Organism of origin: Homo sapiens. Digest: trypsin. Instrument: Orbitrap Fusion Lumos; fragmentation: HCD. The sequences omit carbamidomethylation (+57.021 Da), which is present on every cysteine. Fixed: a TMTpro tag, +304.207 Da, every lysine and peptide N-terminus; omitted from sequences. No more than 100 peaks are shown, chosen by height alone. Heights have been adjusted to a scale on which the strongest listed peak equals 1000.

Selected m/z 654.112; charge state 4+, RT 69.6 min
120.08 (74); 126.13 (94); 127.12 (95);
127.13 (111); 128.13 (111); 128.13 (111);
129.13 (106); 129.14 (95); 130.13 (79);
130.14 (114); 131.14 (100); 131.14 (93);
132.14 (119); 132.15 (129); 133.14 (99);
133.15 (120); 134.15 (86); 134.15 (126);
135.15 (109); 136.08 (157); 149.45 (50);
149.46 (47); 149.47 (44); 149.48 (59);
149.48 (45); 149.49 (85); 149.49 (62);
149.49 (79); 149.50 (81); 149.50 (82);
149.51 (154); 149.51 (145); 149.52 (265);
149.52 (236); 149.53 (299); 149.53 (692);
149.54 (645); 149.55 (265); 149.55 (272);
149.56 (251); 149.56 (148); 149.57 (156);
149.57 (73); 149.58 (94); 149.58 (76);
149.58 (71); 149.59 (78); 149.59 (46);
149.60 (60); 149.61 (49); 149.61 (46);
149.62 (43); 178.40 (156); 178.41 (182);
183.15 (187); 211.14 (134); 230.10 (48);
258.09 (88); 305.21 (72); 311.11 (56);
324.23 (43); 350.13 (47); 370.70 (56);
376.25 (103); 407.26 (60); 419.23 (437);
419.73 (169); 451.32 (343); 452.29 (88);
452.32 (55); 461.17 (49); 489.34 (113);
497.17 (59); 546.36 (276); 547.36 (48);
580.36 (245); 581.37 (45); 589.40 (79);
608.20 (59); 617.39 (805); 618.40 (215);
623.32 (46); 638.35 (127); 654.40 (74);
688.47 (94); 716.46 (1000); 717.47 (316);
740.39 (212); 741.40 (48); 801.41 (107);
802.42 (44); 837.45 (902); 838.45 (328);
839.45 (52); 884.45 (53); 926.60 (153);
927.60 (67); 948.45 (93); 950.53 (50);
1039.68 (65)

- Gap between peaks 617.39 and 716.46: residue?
  Delta = 99.07; match: valine (V) (residue mass 99.07).

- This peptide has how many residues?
  Number of residues: 18.

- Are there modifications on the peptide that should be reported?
  Yes, the peptide carries oxidation on M13.

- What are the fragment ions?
  - y1 +K, 451.32
- y2 +E, 580.36
- y3 +C, 740.39
- y3++, 370.70
- y4 +P, 837.45
- y4++, 419.23
- y5 +I, 950.53
- b1 +A, 376.25
- b2 +I, 489.34
- b3 +G, 546.36
- b4 +A, 617.39
- b5 +V, 716.46
- b7 +PL, 926.60
- b8 +I, 1039.68
- a4, 589.40
- a5, 688.47
- int(PLI), 324.23
- int(GEY), 350.13
- int(PLIQ), 452.29
- int(GEYM[Oxidation]), 497.17
- int(PLIQGE), 638.35
- Imm-Y, 136.08
- whole tag, 305.21
- reporter, 126.13
- reporter, 127.12
- reporter, 127.13
- reporter, 128.13
- reporter, 128.13
- reporter, 129.13
- reporter, 129.14
- reporter, 130.13
- reporter, 130.14
- reporter, 131.14
- reporter, 131.14
- reporter, 132.14
- reporter, 132.15
- reporter, 133.14
- reporter, 133.15
- reporter, 134.15
- reporter, 134.15
- reporter, 135.15
- y4++ isotope, 419.73
- y1 isotope, 452.32
- b3 isotope, 547.36
- y2 isotope, 581.37
- b4 isotope, 618.40
- b5 isotope, 717.47
- y3 isotope, 741.40
- y4 isotope, 838.45
- y4 2nd isotope, 839.45
- b7 isotope, 927.60

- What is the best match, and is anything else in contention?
  1. AIGAVPLIQGEYM[Oxidation]IPCEK	almost certain, 99%